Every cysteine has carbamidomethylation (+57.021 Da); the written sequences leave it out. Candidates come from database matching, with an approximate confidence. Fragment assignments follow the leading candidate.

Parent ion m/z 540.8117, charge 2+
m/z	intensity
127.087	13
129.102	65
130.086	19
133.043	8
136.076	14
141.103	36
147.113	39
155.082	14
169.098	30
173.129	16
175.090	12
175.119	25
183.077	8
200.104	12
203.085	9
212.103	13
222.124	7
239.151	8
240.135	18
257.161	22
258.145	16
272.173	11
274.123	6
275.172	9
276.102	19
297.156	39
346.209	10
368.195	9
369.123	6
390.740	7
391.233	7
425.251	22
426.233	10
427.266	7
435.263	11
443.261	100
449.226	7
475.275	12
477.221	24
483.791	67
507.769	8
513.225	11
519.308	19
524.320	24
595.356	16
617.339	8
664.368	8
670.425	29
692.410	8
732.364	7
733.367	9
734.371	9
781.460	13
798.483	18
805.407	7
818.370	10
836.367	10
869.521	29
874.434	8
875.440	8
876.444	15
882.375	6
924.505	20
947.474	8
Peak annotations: y(1) +K (147.11), y(2) +Q (275.17), y(3) +A (346.21), y(4) +P (443.26), y(6) +KV (670.43), y(7) +Q (798.48), y(8) +A (869.52), y(8) 2+ (435.26), y(9) 2+ +P (483.79), b(2) +(carb)-AP (212.10), y(1)-H2O (129.10), y(1)-NH3 (130.09), y(2)-H2O (257.16), y(2)-NH3 (258.15), y(4)-H2O (425.25), y(4)-NH3 (426.23), y(7)-NH3 (781.46), y(7)-NH3 2+ (391.23), y(9)-NH3 2+ (475.28), internal PAQ (297.16), internal AQKV (427.27), internal PAQKV (524.32)
ID: (carb)-APAQKVPAQK
Confidence in the match: 0.99
Mods: carbamylation on the N-terminus; Formula: C47H81N15O14; Calculated monoisotopic mass: 1079.6087 Da; Mass error: +0.1 ppm; Bonds covered: 8 of 9; Protein match: Large ribosomal subunit protein eL14 (RPL14, P50914); Taxon: Homo sapiens; Measured neutral mass: 1079.609 Da

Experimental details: Sample source (organism): Homo sapiens. Experimental condition: clinical group: histologically normal; time: fetal; material: heart; extract: basic reversed-phase peptide fractionation; method: basic reversed-phase fractionation, LTQ Orbitrap Elite; fraction: 01. Proteins were digested with trypsin. The method of fragmentation was HCD.